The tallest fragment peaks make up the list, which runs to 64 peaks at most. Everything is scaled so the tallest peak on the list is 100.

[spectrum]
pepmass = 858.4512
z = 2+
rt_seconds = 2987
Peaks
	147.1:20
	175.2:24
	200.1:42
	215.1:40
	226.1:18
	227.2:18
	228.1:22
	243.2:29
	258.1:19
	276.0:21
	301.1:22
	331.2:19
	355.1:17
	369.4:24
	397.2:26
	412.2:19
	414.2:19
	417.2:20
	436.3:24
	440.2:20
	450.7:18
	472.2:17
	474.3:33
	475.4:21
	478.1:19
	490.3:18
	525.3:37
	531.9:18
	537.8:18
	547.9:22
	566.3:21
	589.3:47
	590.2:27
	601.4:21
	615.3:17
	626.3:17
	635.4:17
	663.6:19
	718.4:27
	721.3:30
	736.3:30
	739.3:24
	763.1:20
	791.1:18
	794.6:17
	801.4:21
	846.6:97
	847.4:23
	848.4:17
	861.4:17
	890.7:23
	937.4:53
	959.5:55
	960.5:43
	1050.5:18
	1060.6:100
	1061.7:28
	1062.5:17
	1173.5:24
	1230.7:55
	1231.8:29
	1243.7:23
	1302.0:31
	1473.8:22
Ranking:
* ELGDAGLTIGAEPLGFR	0.99
Modified residues: none | Precursor mass error: -0.7 ppm | Matched intensity: 41% | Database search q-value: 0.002 | Protein match: Beta-lactamase domain protein (Ccel_0321, B8I5P1) | Location: 355-371 | Taxon: Ruminiclostridium cellulolyticum | Observed mass: 1714.888 Da | Residues whose order the peaks leave open: E1-L2, G3-A5, G6-L7, G10-A11, P13-F16
Explained peaks:
175.2: y1
215.1: a2
243.2: b2
397.2: b4-H2O
474.3: y4-H2O
525.3: b6-H2O
589.3: y5
718.4: y6
846.6: y8
847.4: y8 13C
959.5: y9
960.5: y9 13C
1060.6: y10
1061.7: y10 13C
1230.7: y12
1231.8: y12 13C
1473.8: y15

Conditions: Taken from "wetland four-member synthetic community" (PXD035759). Conditions of this sample: organism: Ruminiclostridium cellulolyticum + Desulfovibrio vulgaris + Methanospirillum hungatei + Methanosaeta concilii; strain: H10 + Hildenborough + JF-1 + GP6; material: cells (quad-culture cell pellet); medium: modified VM medium with 10 g/L cellulose. Protease for the digest: trypsin. Fragmentation was carried out by HCD, with LTQ Orbitrap Elite as the instrument. Low-resolution MS/MS; allow 0.5 m/z on fragment masses.